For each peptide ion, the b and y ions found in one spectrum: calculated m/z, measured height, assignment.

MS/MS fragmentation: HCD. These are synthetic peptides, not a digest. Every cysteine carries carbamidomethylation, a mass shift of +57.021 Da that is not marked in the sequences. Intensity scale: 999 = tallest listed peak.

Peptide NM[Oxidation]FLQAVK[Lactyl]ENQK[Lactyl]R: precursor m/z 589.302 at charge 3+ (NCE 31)
175.119	899	y1
252.150	72	y3^2
262.086	570	b2
375.235	370	y2
409.154	225	b3
473.751	160	y6^2
503.294	818	y3
522.238	189	b4
575.284	35	b9^2
617.337	899	y4
622.833	42	y9^2
650.297	299	b5
721.334	639	b6
746.379	980	y5
752.910	44	y11^2
796.393	23	b12^2
820.402	275	b7
826.427	92	y12^2
946.495	999	y6
1045.564	131	y7
1116.601	44	y8

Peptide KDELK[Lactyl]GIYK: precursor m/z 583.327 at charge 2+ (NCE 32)
147.113	885	y1
244.129	143	b2
310.176	999	y2
372.200	161	b6^2
373.172	183	b3
423.260	32	y3
428.742	21	b7^2
461.766	5	y7^2
480.282	613	y4
486.256	117	b4
510.274	7	b8^2
680.398	287	y5
686.372	187	b5
743.393	325	b6
793.482	236	y6
856.477	483	b7
922.524	255	y7
1019.541	229	b8
1037.551	830	y8

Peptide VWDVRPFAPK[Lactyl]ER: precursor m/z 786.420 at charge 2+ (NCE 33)
175.119	195	y1
286.155	49	b2
304.162	17	y2
401.182	128	b3
458.748	37	y7^2
500.250	19	b4
536.799	46	y8^2
586.333	999	y9^2
601.330	70	y4
634.843	10	b10^2
643.846	51	y10^2
656.352	94	b5
672.367	21	y5
819.436	20	y6
900.473	30	b7
916.489	432	y7
971.510	108	b8
1397.721	53	b11

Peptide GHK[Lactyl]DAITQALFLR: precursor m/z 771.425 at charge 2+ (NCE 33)
175.119	719	y1
195.088	999	b2
395.204	260	b3
510.231	147	b4
742.915	160	y12^2
747.451	191	y6
848.499	422	y7
961.583	188	y8
1032.620	524	y9
1147.647	857	y10
1347.763	947	y11

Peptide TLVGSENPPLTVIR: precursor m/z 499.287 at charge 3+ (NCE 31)
175.119	640	y1
215.139	751	b2
288.203	210	y2
314.207	145	b3
349.732	151	y6^2
387.271	74	y3
398.258	999	y7^2
455.279	71	y8^2
488.319	178	y4
601.403	118	y5
641.362	152	y12^2
698.456	942	y6
701.346	165	b7
795.509	434	y7
798.399	80	b8
909.552	137	y8
1008.536	30	b10
1125.626	58	y10

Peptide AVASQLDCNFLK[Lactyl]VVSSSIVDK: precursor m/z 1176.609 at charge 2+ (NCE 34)
147.113	439	y1
171.113	999	b2
242.150	717	b3
262.140	519	y2
329.182	455	b4
361.208	609	y3
561.324	297	y5
648.356	483	y6
735.388	956	y7
834.457	855	y8
933.525	825	y9
1133.641	527	y10

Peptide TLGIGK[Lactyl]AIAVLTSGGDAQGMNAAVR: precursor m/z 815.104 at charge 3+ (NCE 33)
175.119	999	y1
215.139	409	b2
272.160	486	b3
385.245	455	b4
442.266	316	b5
642.382	472	b6
713.419	402	b7
846.425	277	y8

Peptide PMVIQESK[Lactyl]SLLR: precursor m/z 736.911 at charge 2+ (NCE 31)
175.119	260	y1
229.101	999	b2
328.169	590	b3
388.237	34	y6^2
401.287	12	y3
441.253	98	b4
488.319	78	y4
493.255	9	b8^2
569.312	76	b5
775.467	252	y6
785.386	46	b7
904.510	265	y7
1032.568	575	y8
1145.652	500	y9
1244.721	273	y10
1375.761	45	y11

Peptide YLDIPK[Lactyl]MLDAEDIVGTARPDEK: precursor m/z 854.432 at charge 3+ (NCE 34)
147.113	32	y1
276.155	96	y2
277.155	375	b2
392.182	999	b3
486.759	16	y9^2
488.235	72	y4
505.266	25	b4
543.301	51	y10^2
644.336	38	y5
700.854	23	y13^2
715.373	65	y6
814.910	28	y15^2
816.421	67	y7
873.437	425	b15^2
873.442	425	y8
880.430	39	y16^2
972.511	221	y9
980.488	63	y17^2
1029.015	463	y18^2
1085.595	139	y10
1086.056	38	b19^2
1143.570	16	b20^2
1200.622	151	y11
1329.664	98	y12
1400.702	185	y13
1515.729	165	y14
1628.813	133	y15
1759.853	162	y16

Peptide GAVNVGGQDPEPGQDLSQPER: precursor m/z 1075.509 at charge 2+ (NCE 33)
129.066	19	b2
175.119	167	y1
228.134	65	b3
304.162	61	y2
498.267	999	b6
555.289	162	b7
616.305	168	y5
895.427	26	b10